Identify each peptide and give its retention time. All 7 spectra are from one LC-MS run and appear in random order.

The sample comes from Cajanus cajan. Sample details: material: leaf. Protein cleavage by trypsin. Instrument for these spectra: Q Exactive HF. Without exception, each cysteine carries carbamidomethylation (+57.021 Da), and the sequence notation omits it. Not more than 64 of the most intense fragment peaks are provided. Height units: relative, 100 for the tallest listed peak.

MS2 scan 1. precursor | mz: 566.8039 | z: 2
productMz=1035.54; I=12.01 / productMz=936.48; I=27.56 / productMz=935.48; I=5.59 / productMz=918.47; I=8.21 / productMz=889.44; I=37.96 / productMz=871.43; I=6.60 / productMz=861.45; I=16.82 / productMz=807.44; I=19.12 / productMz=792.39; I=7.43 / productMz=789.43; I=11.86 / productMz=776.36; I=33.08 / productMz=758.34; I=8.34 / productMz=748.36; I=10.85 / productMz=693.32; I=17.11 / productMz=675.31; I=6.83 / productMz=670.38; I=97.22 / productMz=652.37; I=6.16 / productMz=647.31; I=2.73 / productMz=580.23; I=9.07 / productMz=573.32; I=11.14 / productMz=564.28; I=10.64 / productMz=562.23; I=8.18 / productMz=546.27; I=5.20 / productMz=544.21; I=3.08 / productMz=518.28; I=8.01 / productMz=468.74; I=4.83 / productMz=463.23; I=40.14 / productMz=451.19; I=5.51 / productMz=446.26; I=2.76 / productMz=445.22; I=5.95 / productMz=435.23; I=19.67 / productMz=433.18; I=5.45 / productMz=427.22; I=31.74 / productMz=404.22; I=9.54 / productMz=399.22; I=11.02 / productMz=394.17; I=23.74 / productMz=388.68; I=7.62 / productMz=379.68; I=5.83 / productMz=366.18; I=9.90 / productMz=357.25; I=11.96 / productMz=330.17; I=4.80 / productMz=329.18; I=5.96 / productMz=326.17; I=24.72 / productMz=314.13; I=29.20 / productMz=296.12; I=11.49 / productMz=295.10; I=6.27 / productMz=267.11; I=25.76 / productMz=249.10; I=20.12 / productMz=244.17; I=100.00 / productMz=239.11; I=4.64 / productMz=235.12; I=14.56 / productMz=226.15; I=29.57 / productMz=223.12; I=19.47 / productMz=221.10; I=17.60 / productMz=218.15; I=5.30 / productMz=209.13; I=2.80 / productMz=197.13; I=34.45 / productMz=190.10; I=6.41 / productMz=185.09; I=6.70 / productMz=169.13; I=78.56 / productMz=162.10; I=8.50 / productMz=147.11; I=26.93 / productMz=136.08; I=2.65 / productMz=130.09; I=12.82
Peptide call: PVEHPSELPK
ID confidence: 99%
Peak annotations: y1 (147.11), y2 (244.17), y3 (357.25), y5 (573.32), y6 (670.38), y7 (807.44), y7²⁺ (404.22), y8 (936.48), y8²⁺ (468.74), y9 (1035.54), y9²⁺ (518.28), b2 (197.13), b3 (326.17), b4 (463.23), b6 (647.31), b7 (776.36), b7²⁺ (388.68), b8 (889.44), b8²⁺ (445.22), y1-NH3 (130.09), y2-H2O (226.15), y6-H2O (652.37), y7-H2O (789.43), y8-H2O (918.47), b7-H2O (758.34), b7-H2O²⁺ (379.68), b8-H2O (871.43), a2 (169.13), a4 (435.23), a7 (748.36), a8 (861.45), internal-PS (185.09), internal-HP (235.12), internal-EH-CO (239.11), internal-EH-H2O (249.10), internal-EH (267.11), internal-PSE-H2O (296.12), internal-PSE (314.13), internal-SEL (330.17), internal-VEH (366.18), internal-PSEL (427.22), internal-EHPS (451.19)
RT (min): 31.4

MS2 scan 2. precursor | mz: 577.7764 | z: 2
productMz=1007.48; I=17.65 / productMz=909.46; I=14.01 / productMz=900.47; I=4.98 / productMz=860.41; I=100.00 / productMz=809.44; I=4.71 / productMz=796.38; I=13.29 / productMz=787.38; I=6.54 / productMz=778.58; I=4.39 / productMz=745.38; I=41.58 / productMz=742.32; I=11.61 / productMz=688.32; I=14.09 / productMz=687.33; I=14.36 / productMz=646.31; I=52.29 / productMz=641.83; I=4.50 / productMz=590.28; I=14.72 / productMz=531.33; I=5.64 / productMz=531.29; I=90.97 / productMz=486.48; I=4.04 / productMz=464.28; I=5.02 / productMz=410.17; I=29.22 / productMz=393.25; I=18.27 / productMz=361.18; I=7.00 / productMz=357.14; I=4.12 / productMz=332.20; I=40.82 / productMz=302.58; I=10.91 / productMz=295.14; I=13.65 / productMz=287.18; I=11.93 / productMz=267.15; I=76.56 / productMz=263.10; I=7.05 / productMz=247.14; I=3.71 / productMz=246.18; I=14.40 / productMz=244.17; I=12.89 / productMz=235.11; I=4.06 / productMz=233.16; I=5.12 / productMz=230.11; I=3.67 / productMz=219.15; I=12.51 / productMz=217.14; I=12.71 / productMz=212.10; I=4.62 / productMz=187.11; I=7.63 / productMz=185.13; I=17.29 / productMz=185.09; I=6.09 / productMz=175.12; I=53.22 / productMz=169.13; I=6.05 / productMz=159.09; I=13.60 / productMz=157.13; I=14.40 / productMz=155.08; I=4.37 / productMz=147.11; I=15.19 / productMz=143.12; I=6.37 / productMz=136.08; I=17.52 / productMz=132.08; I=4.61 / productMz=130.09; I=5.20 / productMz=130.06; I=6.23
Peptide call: FFDVDGIADR
ID confidence: 99%
Peak annotations: y1 (175.12), y3 (361.18), y5 (531.29), y6 (646.31), y7 (745.38), y8 (860.41), y9 (1007.48), b2 (295.14), b3 (410.17), a2 (267.15), internal-IA-CO (157.13), internal-IA (185.13), internal-FD-CO (235.11), internal-FD (263.10)
RT (min): 74.0

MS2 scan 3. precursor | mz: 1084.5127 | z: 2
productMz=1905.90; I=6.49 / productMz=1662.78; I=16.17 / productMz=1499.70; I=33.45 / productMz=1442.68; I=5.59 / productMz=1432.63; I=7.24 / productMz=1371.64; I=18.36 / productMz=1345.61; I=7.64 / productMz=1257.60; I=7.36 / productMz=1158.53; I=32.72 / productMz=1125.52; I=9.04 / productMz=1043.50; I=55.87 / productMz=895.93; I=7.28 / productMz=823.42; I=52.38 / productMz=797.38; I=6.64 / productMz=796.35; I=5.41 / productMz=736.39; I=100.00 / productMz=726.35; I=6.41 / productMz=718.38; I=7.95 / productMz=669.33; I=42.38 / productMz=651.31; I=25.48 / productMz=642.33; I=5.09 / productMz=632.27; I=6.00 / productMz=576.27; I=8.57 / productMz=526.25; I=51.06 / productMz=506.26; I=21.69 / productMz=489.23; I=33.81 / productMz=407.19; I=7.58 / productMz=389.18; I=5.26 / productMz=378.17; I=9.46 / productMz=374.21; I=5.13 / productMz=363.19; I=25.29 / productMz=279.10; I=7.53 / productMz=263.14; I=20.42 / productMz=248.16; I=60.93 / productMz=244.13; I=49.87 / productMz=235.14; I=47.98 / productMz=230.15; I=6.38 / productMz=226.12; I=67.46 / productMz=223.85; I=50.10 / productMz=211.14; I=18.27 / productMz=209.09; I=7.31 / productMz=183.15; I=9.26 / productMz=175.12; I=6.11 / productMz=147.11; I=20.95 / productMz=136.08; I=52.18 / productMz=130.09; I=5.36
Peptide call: YVDKYGANVDGYSPIYDTK
ID confidence: 99%
Peak annotations: y1 (147.11), y2 (248.16), y3 (363.19), y4 (526.25), y6 (736.39), y7 (823.42), y9 (1043.50), y10 (1158.53), y11 (1257.60), y12 (1371.64), y13 (1442.68), y14 (1499.70), y15 (1662.78), y16²⁺ (895.93), y17 (1905.90), b2 (263.14), b3 (378.17), b4 (506.26), b5 (669.33), b6 (726.35), b7 (797.38), b10 (1125.52), b12 (1345.61), b13 (1432.63), y1-NH3 (130.09), y2-H2O (230.15), y6-H2O (718.38), b4-NH3 (489.23), b5-H2O (651.31), a2 (235.14), internal-PI-CO (183.15), internal-PI (211.14), internal-DK (244.13), internal-YD (279.10), internal-PIY (374.21), internal-DKY (407.19), imm(Y) (136.08)
RT (min): 60.9

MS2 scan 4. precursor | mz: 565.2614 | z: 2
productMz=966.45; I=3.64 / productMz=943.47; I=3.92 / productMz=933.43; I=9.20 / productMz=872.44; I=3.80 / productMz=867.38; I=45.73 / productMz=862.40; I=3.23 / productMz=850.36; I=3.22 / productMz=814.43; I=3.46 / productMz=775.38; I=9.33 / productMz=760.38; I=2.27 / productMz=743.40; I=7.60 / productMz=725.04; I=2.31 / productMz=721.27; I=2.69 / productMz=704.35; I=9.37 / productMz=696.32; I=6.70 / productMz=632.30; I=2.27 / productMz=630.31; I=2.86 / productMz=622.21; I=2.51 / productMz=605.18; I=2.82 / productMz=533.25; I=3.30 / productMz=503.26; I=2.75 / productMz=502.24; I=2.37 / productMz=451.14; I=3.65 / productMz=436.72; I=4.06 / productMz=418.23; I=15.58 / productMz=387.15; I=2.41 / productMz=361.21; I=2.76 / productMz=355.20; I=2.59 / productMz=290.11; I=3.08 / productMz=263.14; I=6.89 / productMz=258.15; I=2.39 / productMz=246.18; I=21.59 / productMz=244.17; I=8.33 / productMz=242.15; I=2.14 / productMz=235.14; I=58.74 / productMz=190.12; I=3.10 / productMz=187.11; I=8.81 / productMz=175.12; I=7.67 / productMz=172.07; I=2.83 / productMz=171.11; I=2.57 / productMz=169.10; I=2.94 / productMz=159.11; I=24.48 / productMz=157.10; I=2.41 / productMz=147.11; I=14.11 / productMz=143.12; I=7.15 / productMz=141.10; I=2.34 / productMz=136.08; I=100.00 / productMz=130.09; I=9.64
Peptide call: YVGNYN[+0.9840]GDVK
ID confidence: 99%
Peak annotations: y1 (147.11), y2 (246.18), y3 (361.21), y4 (418.23), y5 (533.25), y6 (696.32), y8 (867.38), y9 (966.45), b2 (263.14), y1-NH3 (130.09), y8-NH3 (850.36), a2 (235.14), internal-VG (157.10), internal-GN (172.07), internal-N[+0.9840]GDV (387.15), internal-YN[+0.9840]GD (451.14), imm(Y) (136.08)
RT (min): 35.0

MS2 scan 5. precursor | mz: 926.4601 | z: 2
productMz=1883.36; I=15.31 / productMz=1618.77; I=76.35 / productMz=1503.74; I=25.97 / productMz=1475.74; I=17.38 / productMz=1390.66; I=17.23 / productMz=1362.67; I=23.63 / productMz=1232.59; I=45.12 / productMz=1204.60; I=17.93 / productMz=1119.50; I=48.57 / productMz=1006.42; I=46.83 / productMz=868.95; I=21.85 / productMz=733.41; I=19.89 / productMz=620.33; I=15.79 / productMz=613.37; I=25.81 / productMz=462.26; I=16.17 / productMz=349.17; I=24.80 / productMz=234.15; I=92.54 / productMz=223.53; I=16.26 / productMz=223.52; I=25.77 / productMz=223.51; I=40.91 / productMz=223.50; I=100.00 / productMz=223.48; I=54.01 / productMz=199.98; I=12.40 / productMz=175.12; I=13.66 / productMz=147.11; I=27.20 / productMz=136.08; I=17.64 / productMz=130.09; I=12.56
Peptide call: N[+0.9840]GESRFENAILSALDSK
ID confidence: 98%
Peak annotations: y1 (147.11), y2 (234.15), y3 (349.17), y4 (462.26), y6 (620.33), y7 (733.41), y16²⁺ (868.95), b9 (1006.42), b10 (1119.50), b11 (1232.59), b13 (1390.66), b14 (1503.74), b15 (1618.77), y1-NH3 (130.09), a11 (1204.60), a13 (1362.67), a14 (1475.74)
RT (min): 97.4

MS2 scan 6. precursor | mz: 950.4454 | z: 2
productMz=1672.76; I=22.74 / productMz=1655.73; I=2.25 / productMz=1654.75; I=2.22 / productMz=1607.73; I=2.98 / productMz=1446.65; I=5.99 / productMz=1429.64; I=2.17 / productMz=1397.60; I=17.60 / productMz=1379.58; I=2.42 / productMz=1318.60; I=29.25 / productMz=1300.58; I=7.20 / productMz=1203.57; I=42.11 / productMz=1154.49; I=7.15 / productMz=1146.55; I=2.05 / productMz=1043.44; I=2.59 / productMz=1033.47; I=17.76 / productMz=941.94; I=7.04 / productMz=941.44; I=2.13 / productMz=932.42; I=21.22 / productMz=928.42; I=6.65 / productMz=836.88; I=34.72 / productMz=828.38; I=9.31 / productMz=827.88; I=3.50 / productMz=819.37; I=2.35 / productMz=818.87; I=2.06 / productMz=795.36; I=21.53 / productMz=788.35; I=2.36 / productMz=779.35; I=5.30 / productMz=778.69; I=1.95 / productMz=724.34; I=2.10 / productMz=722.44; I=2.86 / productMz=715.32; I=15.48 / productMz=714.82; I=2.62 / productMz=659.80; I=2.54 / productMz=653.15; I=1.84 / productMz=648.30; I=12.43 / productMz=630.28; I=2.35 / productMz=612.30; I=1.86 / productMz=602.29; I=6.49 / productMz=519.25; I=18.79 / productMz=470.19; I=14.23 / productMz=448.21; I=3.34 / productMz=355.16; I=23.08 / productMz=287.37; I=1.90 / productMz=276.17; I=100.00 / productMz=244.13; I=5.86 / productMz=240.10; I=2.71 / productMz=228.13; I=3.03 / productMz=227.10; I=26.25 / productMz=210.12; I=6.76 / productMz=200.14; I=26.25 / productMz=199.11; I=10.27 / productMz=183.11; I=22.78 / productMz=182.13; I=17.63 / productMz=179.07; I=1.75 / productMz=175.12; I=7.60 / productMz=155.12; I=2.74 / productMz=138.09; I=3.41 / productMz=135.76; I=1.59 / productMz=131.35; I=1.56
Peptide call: QVPEQN[+0.9840]GLTHFEAGDTR
ID confidence: 99%
Peak annotations: y1 (175.12), y2 (276.17), y4 (448.21), y5 (519.25), y6 (648.30), y7 (795.36), y8 (932.42), y9 (1033.47), y10 (1146.55), y11 (1203.57), y11²⁺ (602.29), y12 (1318.60), y12²⁺ (659.80), y13 (1446.65), y14²⁺ (788.35), y15 (1672.76), y15²⁺ (836.88), b2 (228.13), y6-H2O (630.28), y12-H2O (1300.58), y13-NH3 (1429.64), y13-H2O²⁺ (714.82), y13-NH3²⁺ (715.32), y14-H2O²⁺ (779.35), y15-H2O (1654.75), y15-NH3 (1655.73), y15-H2O²⁺ (827.88), y15-NH3²⁺ (828.38), b2-H2O (210.12), a2 (200.14), prec-H2O²⁺ (941.44), prec-NH3²⁺ (941.94), internal-PE-CO (199.11), internal-PE (227.10), internal-PEQ (355.16), internal-PEQN[+0.9840] (470.19)
RT (min): 52.4

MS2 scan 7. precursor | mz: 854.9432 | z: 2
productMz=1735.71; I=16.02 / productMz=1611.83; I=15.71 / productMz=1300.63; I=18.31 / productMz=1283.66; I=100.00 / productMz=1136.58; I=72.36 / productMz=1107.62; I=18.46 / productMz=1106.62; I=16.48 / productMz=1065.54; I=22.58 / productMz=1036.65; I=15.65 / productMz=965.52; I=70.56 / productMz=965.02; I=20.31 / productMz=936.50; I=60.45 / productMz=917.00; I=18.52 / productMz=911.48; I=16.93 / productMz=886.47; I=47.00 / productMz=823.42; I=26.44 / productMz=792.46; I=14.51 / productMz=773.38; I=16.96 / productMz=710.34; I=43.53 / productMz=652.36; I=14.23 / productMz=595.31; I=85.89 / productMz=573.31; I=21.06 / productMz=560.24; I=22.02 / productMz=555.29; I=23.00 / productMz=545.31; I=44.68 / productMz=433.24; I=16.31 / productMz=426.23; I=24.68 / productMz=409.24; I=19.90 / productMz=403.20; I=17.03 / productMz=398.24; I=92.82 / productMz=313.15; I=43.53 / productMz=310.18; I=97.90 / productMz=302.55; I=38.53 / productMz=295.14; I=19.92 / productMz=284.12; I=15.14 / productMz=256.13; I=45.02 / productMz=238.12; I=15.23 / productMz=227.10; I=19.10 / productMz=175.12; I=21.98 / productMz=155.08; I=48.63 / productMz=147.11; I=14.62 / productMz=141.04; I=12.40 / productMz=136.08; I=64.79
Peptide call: PGTGLFAEILDGEVYK
ID confidence: 99%
Peak annotations: y1 (147.11), y2 (310.18), y3 (409.24), y5 (595.31), y6 (710.34), y7 (823.42), y8 (936.50), y9 (1065.54), y10 (1136.58), y11 (1283.66), y15 (1611.83), b2 (155.08), b3 (256.13), b4 (313.15), b5 (426.23), b6 (573.31), b8 (773.38), b9 (886.47), b13 (1300.63), b3-H2O (238.12), b4-H2O (295.14), b6-H2O (555.29), a5 (398.24), a6 (545.31), imm(Y) (136.08)
RT (min): 109.1